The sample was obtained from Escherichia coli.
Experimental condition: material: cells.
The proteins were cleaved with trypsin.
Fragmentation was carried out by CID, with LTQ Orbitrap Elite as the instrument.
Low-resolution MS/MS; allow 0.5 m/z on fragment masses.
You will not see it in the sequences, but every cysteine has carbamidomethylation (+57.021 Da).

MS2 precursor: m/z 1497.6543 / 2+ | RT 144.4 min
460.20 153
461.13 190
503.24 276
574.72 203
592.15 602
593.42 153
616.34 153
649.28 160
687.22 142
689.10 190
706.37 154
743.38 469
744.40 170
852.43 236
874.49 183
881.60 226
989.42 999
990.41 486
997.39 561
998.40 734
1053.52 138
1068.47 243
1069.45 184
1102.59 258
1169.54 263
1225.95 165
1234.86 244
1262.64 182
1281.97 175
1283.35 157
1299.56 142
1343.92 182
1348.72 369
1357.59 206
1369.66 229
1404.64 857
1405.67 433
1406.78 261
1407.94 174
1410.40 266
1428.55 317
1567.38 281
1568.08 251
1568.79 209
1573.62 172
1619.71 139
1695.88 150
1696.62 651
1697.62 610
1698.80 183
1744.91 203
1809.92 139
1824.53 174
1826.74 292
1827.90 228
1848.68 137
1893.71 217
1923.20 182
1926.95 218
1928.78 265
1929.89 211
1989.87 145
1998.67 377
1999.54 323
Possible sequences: {"(fo)-GGDGNYGYNAATEEYGNMIDMGILDPTK": "leaning"}
Fragment matches: 989.42 y9, 1404.64 y13, 1696.62 y15, 1697.62 y15 isotope, 592.15 b6, 997.39 b10, 990.41 y9 isotope, 743.38 y7, 1405.67 y13 isotope, 1410.40 b14-17, 1169.54 b12, 1102.59 y10, 1068.47 b11, 1926.95 y17, 1069.45 b11 isotope, 874.49 y8, 1573.62 b15-17, 744.40 y7 isotope, 649.28 b7, 460.20 y4